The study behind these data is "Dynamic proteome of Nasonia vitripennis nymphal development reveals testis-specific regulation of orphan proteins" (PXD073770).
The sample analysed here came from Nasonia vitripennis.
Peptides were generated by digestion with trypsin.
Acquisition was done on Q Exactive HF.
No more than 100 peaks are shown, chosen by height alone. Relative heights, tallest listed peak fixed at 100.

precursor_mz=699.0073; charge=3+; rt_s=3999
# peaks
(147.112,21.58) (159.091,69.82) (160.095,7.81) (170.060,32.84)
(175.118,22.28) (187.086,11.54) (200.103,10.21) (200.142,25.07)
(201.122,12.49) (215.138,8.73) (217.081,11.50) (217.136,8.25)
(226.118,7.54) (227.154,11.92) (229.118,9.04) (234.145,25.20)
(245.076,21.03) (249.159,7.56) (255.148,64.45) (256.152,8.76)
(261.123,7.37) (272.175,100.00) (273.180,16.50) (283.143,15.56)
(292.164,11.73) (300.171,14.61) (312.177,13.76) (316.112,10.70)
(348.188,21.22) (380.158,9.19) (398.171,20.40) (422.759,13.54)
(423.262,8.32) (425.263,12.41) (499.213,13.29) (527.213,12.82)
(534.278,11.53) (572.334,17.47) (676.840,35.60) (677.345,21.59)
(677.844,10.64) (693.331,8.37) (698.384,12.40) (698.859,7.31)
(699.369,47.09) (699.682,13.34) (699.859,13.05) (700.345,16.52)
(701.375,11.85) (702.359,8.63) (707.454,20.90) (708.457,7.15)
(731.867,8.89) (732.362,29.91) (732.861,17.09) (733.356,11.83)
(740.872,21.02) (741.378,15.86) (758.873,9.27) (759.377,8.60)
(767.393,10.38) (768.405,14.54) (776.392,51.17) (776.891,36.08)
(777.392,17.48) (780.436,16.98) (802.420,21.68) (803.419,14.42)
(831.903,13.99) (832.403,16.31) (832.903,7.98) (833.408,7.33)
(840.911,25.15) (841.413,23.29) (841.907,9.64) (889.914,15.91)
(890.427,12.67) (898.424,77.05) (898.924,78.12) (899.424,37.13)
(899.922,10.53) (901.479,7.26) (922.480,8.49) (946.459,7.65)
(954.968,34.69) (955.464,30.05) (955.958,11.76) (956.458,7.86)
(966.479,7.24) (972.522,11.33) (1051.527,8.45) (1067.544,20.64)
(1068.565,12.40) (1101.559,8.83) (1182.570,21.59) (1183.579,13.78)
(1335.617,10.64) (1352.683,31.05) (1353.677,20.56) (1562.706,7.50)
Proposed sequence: WLDEAQGLDTADRYINSK - 0.99
Modified residues: none | Formula: C91H139N25O32 | Calculated monoisotopic mass: 2094.0018 Da | Explained intensity: 62% | Cleavages seen: 12 of 17 | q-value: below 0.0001 | From protein: N-alpha-acetyltransferase 15, NatA auxiliary subunit (A0A7M7Q6R8) | Taxon: Nasonia vitripennis | Precursor neutral mass: 2094.000 Da
Identified fragments: [(147.112, "y1 +K"), (234.145, "y2 +S"), (348.188, "y3 +N"), (780.436, "y6 +RYI"), (1067.544, "y9 +TAD"), (534.278, "y9²⁺"), (1182.570, "y10 +D"), (1352.683, "y12 +GL"), (676.840, "y12²⁺"), (740.872, "y13²⁺ +Q"), (776.392, "y14²⁺ +A"), (840.911, "y15²⁺ +E"), (898.424, "y16²⁺ +D"), (954.968, "y17²⁺ +L"), (300.171, "b2 +WL"), (731.867, "y13-H2O²⁺"), (732.362, "y13-NH3²⁺"), (767.393, "y14-H2O²⁺"), (831.903, "y15-H2O²⁺"), (832.403, "y15-NH3²⁺"), (889.914, "y16-NH3²⁺"), (946.459, "y17-NH3²⁺"), (272.175, "a2"), (693.331, "precursor-NH3³⁺"), (200.103, "AQ internal"), (201.122, "LD-CO internal"), (217.081, "DT internal"), (229.118, "LD internal"), (245.076, "DE internal"), (316.112, "DEA internal"), (159.091, "imm W"), (160.095, "imm W+i"), (273.180, "a2+i"), (677.345, "y12²⁺+i"), (677.844, "y12²⁺+2i"), (732.861, "y13-NH3²⁺+i"), (741.378, "y13²⁺+i"), (776.891, "y14²⁺+i"), (777.392, "y14²⁺+2i"), (832.903, "y15-NH3²⁺+i"), (833.408, "y15-NH3²⁺+2i"), (841.413, "y15²⁺+i"), (898.924, "y16²⁺+i"), (899.424, "y16²⁺+2i"), (899.922, "y16²⁺+3i"), (955.464, "y17²⁺+i"), (955.958, "y17²⁺+2i"), (956.458, "y17²⁺+3i"), (1183.579, "y10+i"), (1353.677, "y12+i")]